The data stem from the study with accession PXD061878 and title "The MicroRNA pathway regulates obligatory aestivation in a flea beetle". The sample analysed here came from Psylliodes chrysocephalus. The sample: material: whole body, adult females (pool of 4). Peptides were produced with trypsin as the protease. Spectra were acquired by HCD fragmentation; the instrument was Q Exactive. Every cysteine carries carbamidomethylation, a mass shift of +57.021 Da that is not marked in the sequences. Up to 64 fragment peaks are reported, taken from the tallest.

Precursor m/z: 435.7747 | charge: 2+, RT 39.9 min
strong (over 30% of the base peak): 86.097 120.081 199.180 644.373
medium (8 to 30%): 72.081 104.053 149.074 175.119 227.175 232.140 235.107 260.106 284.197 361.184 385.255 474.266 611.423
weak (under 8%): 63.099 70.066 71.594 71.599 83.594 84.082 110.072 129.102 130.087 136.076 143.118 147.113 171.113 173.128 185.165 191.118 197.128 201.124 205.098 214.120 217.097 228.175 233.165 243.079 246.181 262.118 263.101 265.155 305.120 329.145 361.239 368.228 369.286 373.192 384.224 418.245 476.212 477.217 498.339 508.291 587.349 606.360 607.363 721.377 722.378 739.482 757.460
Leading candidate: LIGAILDR
Match probability: 80%
Marked peaks:
175.119,y1 +R
587.349,y5
644.373,y6 +G
757.460,y7 +I
227.175,b2 +LI
284.197,b3 +G
199.180,a2
143.118,int IG-CO
171.113,int IG
86.097,imm. L/I